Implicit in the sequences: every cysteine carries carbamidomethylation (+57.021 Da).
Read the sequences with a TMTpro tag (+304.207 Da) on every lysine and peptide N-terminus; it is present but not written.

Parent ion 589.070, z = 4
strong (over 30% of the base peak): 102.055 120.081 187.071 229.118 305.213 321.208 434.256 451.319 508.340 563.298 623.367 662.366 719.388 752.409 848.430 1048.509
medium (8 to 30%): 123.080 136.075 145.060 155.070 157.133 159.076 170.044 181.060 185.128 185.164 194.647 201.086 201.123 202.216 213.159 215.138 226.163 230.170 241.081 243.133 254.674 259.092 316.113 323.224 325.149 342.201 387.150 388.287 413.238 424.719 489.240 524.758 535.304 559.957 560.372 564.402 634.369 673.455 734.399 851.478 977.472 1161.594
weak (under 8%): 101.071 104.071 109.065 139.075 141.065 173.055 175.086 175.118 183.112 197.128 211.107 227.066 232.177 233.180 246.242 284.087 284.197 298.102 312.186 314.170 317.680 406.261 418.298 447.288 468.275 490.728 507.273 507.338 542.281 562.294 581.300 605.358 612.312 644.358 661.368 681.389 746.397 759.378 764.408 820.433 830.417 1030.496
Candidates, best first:
#1 EEVGEEAIVELVEN[Deamidated]GK: 99%
Molecular formula: C90[13C]14H171N19[15N]4O37
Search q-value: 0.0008
Source protein: Myosin-9 (MYH9, P35579)
Position in protein: 48-63
Organism: Homo sapiens
Residues whose order the peaks leave open: V9-L11
Labelled peaks: 451.319 is y1 | 226.163 is y1^2 | 508.340 is y2 | 254.674 is y2^2 | 623.367 is y3 | 312.186 is y3^2 | 752.409 is y4 | 851.478 is y5 | 434.256 is b1 | 563.298 is b2 | 662.366 is b3 | 719.388 is b4 | 848.430 is b5 | 977.472 is b6 | 1048.509 is b7 | 1161.594 is b8 | 605.358 is y3-H2O | 734.399 is y4-H2O | 644.358 is b3-H2O | 830.417 is b5-H2O | 1030.496 is b7-H2O | 406.261 is a1 | 535.304 is a2 | 634.369 is a3 | 820.433 is a5 | 145.060 is int N[Deamidated]G-CO | 157.133 is int AI-CO | 159.076 is int GE-CO | 173.055 is int N[Deamidated]G | 185.128 is int AI | 185.164 is int IV-CO | 187.071 is int GE | 201.086 is int EA | 201.123 is int EV-CO | 211.107 is int EV-H2O | 213.159 is int IV | 215.138 is int EL-CO | 229.118 is int EV | 241.081 is int EE-H2O | 243.133 is int EL | 259.092 is int EE | 284.197 is int AIV | 298.102 is int GEE-H2O | 314.170 is int EAI | 316.113 is int GEE | 342.201 is int IVE | 387.150 is int GEEA | 413.238 is int EAIV | 102.055 is immonium E | 305.213 is tag ion

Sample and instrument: The sample under study is from Homo sapiens. Experimental condition: strain: PC3; fraction: 18. Digested with trypsin. Fragmentation: HCD; instrument: Q Exactive.